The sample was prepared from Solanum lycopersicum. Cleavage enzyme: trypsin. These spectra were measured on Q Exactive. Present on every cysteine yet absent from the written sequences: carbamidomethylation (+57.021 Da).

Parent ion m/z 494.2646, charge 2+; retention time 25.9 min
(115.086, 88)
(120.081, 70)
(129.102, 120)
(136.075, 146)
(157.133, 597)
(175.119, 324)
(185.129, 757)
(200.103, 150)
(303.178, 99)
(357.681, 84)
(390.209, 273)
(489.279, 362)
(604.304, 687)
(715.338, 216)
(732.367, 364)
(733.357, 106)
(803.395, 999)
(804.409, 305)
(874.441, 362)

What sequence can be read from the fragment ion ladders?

The precursor appears at m/z 494.2646 with charge 2+; its neutral mass is 986.515 Da.

The y ions, taken from the C-terminus, build up from water plus a proton (19.018):
y1 175.119: +156.101 = R
y2 303.178: +128.059 = Q
y3 390.209: +87.031 = S
y4 489.279: +99.070 = V
y5 604.304: +115.025 = D
y6 732.367: +128.063 = Q
y7 803.395: +71.028 = A
y8 874.441: +71.046 = A
Delta mass, final y ion to intact peptide (MH+): 113.08 = L/I

For the matched peptide, LAAQDVSQR, the calculated mass is 986.515 Da. The ladders do not distinguish L from I.

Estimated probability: 0.99
Identified fragments:
803.40	y7
185.13	b2
604.30	y5
157.13	a2
732.37	y6
489.28	y4
874.44	y8
175.12	y1
390.21	y3
715.34	y6-NH3
200.10	internal AQ
303.18	y2
357.68	y6-H2O++